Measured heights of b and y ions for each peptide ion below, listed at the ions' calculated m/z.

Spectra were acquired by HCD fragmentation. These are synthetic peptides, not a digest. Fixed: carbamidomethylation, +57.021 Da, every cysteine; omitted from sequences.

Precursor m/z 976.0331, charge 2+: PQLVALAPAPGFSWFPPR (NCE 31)
peak_mz: 175.119 rel: 2.0 annotation: y1
peak_mz: 226.119 rel: 47.0 annotation: b2
peak_mz: 272.172 rel: 1.0 annotation: y2
peak_mz: 339.203 rel: 49.0 annotation: b3
peak_mz: 369.224 rel: 10.0 annotation: y3
peak_mz: 438.271 rel: 21.0 annotation: b4
peak_mz: 509.308 rel: 21.0 annotation: b5
peak_mz: 516.293 rel: 2.0 annotation: y4
peak_mz: 622.392 rel: 13.0 annotation: b6
peak_mz: 693.429 rel: 10.0 annotation: b7
peak_mz: 789.404 rel: 1.0 annotation: y6
peak_mz: 1090.547 rel: 10.0 annotation: y9
peak_mz: 1161.584 rel: 3.0 annotation: y10
peak_mz: 1258.637 rel: 100.0 annotation: y11
peak_mz: 1329.674 rel: 35.0 annotation: y12
peak_mz: 1442.758 rel: 15.0 annotation: y13
peak_mz: 1513.795 rel: 21.0 annotation: y14
peak_mz: 1612.863 rel: 7.0 annotation: y15
peak_mz: 1725.948 rel: 3.0 annotation: y16

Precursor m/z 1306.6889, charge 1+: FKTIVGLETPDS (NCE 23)
peak_mz: 318.130 rel: 5.0 annotation: y3
peak_mz: 589.371 rel: 11.0 annotation: b5
peak_mz: 646.392 rel: 5.0 annotation: b6
peak_mz: 718.325 rel: 8.0 annotation: y7
peak_mz: 759.476 rel: 24.0 annotation: b7
peak_mz: 817.394 rel: 9.0 annotation: y8
peak_mz: 888.519 rel: 37.0 annotation: b8
peak_mz: 930.478 rel: 3.0 annotation: y9
peak_mz: 989.567 rel: 100.0 annotation: b9
peak_mz: 1086.619 rel: 2.0 annotation: b10

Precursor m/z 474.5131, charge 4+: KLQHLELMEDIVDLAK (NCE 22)
peak_mz: 147.113 rel: 1.0 annotation: y1
peak_mz: 218.150 rel: 3.0 annotation: y2
peak_mz: 273.168 rel: 9.0 annotation: y5 2+
peak_mz: 329.710 rel: 3.0 annotation: y6 2+
peak_mz: 331.234 rel: 4.0 annotation: y3
peak_mz: 413.213 rel: 1.0 annotation: b10 3+
peak_mz: 431.761 rel: 6.0 annotation: b7 2+
peak_mz: 446.261 rel: 30.0 annotation: y4
peak_mz: 497.281 rel: 10.0 annotation: b8 2+
peak_mz: 545.329 rel: 48.0 annotation: y5
peak_mz: 561.802 rel: 10.0 annotation: b9 2+
peak_mz: 619.316 rel: 100.0 annotation: b10 2+
peak_mz: 658.413 rel: 4.0 annotation: y6
peak_mz: 675.858 rel: 19.0 annotation: b11 2+
peak_mz: 749.430 rel: 1.0 annotation: b6
peak_mz: 773.440 rel: 3.0 annotation: y7
peak_mz: 862.515 rel: 2.0 annotation: b7
peak_mz: 1237.625 rel: 2.0 annotation: b10

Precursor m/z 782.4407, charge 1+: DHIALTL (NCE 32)
peak_mz: 233.150 rel: 2.0 annotation: y2
peak_mz: 253.093 rel: 100.0 annotation: b2
peak_mz: 346.234 rel: 2.0 annotation: y3
peak_mz: 366.177 rel: 78.0 annotation: b3
peak_mz: 437.214 rel: 76.0 annotation: b4
peak_mz: 550.298 rel: 25.0 annotation: b5
peak_mz: 651.346 rel: 8.0 annotation: b6

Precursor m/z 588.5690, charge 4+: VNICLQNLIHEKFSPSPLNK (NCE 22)
peak_mz: 147.113 rel: 1.0 annotation: y1
peak_mz: 214.119 rel: 46.0 annotation: b2
peak_mz: 327.203 rel: 11.0 annotation: b3
peak_mz: 328.192 rel: 3.0 annotation: y6 2+
peak_mz: 471.293 rel: 3.0 annotation: y4
peak_mz: 487.233 rel: 2.0 annotation: b4
peak_mz: 503.952 rel: 1.0 annotation: y13 3+
peak_mz: 541.967 rel: 2.0 annotation: y14 3+
peak_mz: 566.299 rel: 2.0 annotation: b14 3+
peak_mz: 573.811 rel: 3.0 annotation: y10 2+
peak_mz: 584.653 rel: 9.0 annotation: y15 3+
peak_mz: 600.317 rel: 1.0 annotation: b5
peak_mz: 622.348 rel: 25.0 annotation: y16 3+
peak_mz: 642.341 rel: 8.0 annotation: y11 2+
peak_mz: 655.377 rel: 4.0 annotation: y6
peak_mz: 675.691 rel: 74.0 annotation: y17 3+
peak_mz: 698.883 rel: 6.0 annotation: y12 2+
peak_mz: 713.386 rel: 100.0 annotation: y18 3+
peak_mz: 731.895 rel: 1.0 annotation: b12 2+
peak_mz: 742.409 rel: 3.0 annotation: y7
peak_mz: 751.400 rel: 32.0 annotation: y19 3+
peak_mz: 812.446 rel: 3.0 annotation: y14 2+
peak_mz: 842.419 rel: 1.0 annotation: b7
peak_mz: 876.476 rel: 3.0 annotation: y15 2+
peak_mz: 889.478 rel: 1.0 annotation: y8
peak_mz: 933.018 rel: 4.0 annotation: y16 2+
peak_mz: 1013.033 rel: 4.0 annotation: y17 2+

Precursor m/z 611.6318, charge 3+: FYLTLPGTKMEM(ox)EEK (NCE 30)
peak_mz: 147.113 rel: 6.0 annotation: y1
peak_mz: 276.155 rel: 5.0 annotation: y2
peak_mz: 311.139 rel: 33.0 annotation: b2
peak_mz: 424.223 rel: 3.0 annotation: b3
peak_mz: 549.744 rel: 2.0 annotation: y9 2+
peak_mz: 552.233 rel: 1.0 annotation: y4
peak_mz: 598.270 rel: 100.0 annotation: y10 2+
peak_mz: 654.812 rel: 21.0 annotation: y11 2+
peak_mz: 681.276 rel: 2.0 annotation: y5
peak_mz: 705.336 rel: 23.0 annotation: y12 2+
peak_mz: 761.878 rel: 56.0 annotation: y13 2+
peak_mz: 812.316 rel: 5.0 annotation: y6
peak_mz: 843.410 rel: 10.0 annotation: y14 2+
peak_mz: 940.411 rel: 2.0 annotation: y7
peak_mz: 1041.459 rel: 2.0 annotation: y8
peak_mz: 1098.481 rel: 5.0 annotation: y9
peak_mz: 1195.533 rel: 26.0 annotation: y10
peak_mz: 1308.617 rel: 2.0 annotation: y11

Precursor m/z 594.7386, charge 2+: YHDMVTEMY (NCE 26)
peak_mz: 182.081 rel: 81.0 annotation: y1
peak_mz: 301.130 rel: 7.0 annotation: b2
peak_mz: 313.122 rel: 38.0 annotation: y2
peak_mz: 416.156 rel: 6.0 annotation: b3
peak_mz: 438.681 rel: 5.0 annotation: b7 2+
peak_mz: 442.164 rel: 1.0 annotation: y3
peak_mz: 504.202 rel: 1.0 annotation: b8 2+
peak_mz: 543.212 rel: 5.0 annotation: y4
peak_mz: 547.197 rel: 8.0 annotation: b4
peak_mz: 646.265 rel: 29.0 annotation: b5
peak_mz: 747.313 rel: 11.0 annotation: b6
peak_mz: 876.356 rel: 100.0 annotation: b7
peak_mz: 1007.396 rel: 49.0 annotation: b8

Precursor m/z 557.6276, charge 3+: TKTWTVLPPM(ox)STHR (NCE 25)
peak_mz: 175.119 rel: 2.0 annotation: y1
peak_mz: 230.150 rel: 10.0 annotation: b2
peak_mz: 331.198 rel: 2.0 annotation: b3
peak_mz: 359.200 rel: 2.0 annotation: b6 2+
peak_mz: 372.677 rel: 5.0 annotation: y6 2+
peak_mz: 415.742 rel: 4.0 annotation: b7 2+
peak_mz: 421.203 rel: 100.0 annotation: y7 2+
peak_mz: 464.269 rel: 2.0 annotation: b8 2+
peak_mz: 477.745 rel: 8.0 annotation: y8 2+
peak_mz: 500.258 rel: 4.0 annotation: y4
peak_mz: 517.277 rel: 2.0 annotation: b4
peak_mz: 527.279 rel: 1.0 annotation: y9 2+
peak_mz: 577.803 rel: 2.0 annotation: y10 2+
peak_mz: 618.325 rel: 3.0 annotation: b5
peak_mz: 647.293 rel: 3.0 annotation: y5
peak_mz: 670.843 rel: 3.0 annotation: y11 2+
peak_mz: 680.352 rel: 4.0 annotation: b12 2+
peak_mz: 717.393 rel: 18.0 annotation: b6
peak_mz: 721.366 rel: 6.0 annotation: y12 2+
peak_mz: 744.346 rel: 22.0 annotation: y6
peak_mz: 830.477 rel: 23.0 annotation: b7
peak_mz: 841.398 rel: 37.0 annotation: y7
peak_mz: 954.483 rel: 3.0 annotation: y8

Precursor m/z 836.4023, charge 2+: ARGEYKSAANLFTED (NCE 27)
peak_mz: 263.087 rel: 14.0 annotation: y2
peak_mz: 364.135 rel: 29.0 annotation: y3
peak_mz: 414.210 rel: 22.0 annotation: b4
peak_mz: 511.203 rel: 28.0 annotation: y4
peak_mz: 524.762 rel: 15.0 annotation: b10 2+
peak_mz: 577.273 rel: 25.0 annotation: b5
peak_mz: 581.304 rel: 38.0 annotation: b11 2+
peak_mz: 624.288 rel: 10.0 annotation: y5
peak_mz: 654.838 rel: 74.0 annotation: b12 2+
peak_mz: 705.368 rel: 100.0 annotation: b6
peak_mz: 738.330 rel: 9.0 annotation: y6
peak_mz: 769.884 rel: 77.0 annotation: b14 2+
peak_mz: 792.400 rel: 11.0 annotation: b7
peak_mz: 809.368 rel: 7.0 annotation: y7
peak_mz: 863.437 rel: 18.0 annotation: b8
peak_mz: 934.474 rel: 31.0 annotation: b9
peak_mz: 1048.517 rel: 23.0 annotation: b10
peak_mz: 1161.601 rel: 42.0 annotation: b11
peak_mz: 1258.595 rel: 6.0 annotation: y11
peak_mz: 1308.670 rel: 34.0 annotation: b12